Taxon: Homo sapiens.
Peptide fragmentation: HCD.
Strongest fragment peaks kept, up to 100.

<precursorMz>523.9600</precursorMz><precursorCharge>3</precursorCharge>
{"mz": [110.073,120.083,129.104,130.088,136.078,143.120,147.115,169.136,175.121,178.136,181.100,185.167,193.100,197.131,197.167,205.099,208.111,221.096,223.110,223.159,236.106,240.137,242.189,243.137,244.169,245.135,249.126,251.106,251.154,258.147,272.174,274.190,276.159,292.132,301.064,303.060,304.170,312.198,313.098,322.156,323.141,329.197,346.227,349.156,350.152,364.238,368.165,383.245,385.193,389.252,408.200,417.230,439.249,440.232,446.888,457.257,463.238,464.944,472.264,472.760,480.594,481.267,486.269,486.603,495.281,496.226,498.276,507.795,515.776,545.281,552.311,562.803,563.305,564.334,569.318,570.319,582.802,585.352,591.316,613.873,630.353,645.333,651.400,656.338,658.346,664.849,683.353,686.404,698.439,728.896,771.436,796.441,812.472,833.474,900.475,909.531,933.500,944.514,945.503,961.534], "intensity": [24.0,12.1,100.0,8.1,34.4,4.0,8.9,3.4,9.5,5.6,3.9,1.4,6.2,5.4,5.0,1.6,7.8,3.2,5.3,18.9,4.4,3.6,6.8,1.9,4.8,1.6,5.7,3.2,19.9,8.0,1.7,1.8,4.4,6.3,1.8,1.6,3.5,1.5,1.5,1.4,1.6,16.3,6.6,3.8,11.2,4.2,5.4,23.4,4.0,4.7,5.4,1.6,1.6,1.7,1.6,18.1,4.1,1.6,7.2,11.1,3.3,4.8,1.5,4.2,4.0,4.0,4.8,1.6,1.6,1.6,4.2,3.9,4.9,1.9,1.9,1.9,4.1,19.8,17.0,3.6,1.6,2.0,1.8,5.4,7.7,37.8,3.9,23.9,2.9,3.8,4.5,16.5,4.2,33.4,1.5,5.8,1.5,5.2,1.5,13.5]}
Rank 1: LKFGYQFTKQGPR
Certainty: secure
Molecular formula: C74H112N20O18 | Backbone bonds with an ion: 12 of 12 | Protein match: Tropomodulin-2 (TMOD2, Q9NZR1) | Position in protein: 315-327 | Precursor neutral mass: 1568.858 Da | Order not fixed by the main ion series: none
Peak labels: 120.083 immonium F, 136.078 immonium Y, 175.121 y1, 242.189 b2, 272.174 y2, 329.197 y3, 349.156 int GYQ, 368.165 int FGY, 439.249 y4-H2O, 440.232 y4-NH3, 457.257 y4, 472.264 y8-H2O²⁺, 472.760 y8-NH3²⁺, 481.267 y8²⁺, 486.269 y12³⁺, 496.226 int FGYQ, 562.803 y9²⁺, 563.305 y9²⁺ iso1, 582.802 y10-NH3²⁺, 585.352 y5, 591.316 y10²⁺, 656.338 y11-NH3²⁺, 664.849 y11²⁺, 686.404 y6, 728.896 y12²⁺, 833.474 y7, 944.514 y8-NH3, 961.534 y8